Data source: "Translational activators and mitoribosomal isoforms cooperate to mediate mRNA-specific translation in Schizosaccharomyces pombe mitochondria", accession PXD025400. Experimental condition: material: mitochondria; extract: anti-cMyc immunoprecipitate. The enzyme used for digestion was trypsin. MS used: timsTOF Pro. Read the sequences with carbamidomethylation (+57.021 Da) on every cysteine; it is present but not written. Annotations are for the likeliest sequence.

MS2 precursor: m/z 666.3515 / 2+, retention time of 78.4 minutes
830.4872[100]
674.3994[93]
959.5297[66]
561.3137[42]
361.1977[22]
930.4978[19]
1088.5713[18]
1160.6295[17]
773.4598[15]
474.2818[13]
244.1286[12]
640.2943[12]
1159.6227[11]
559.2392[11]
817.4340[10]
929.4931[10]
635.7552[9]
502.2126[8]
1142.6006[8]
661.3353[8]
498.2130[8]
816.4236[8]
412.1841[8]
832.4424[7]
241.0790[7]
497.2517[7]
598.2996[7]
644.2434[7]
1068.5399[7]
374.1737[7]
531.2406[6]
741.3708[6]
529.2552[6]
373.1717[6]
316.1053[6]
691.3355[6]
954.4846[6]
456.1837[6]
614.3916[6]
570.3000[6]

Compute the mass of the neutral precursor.
1330.688 Da, obtained as 2 × (m/z − 1.00728).

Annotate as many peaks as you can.
y7	830.49
y5	674.40
y8	959.53
y4	561.31
y2	361.20
y9	1088.57
y6	773.46
y3	474.28
b3	244.13
b7-18	640.29
b6	559.24
b5	502.21
a6	531.24
b4	373.17

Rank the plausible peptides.
TAAEEGVISLWR
How sure: 0.99

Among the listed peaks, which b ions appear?
b3, b4, b5 and b6.

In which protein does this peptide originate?
ADP,ATP carrier protein (anc1, Q09188), residues 81 to 92.

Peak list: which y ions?
y2, y3, y4, y5, y6, y7, y8 and y9.

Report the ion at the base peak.
m/z 830.4872 is assigned as y7, that is, the last 7 residues (GVISLWR), charge 1+.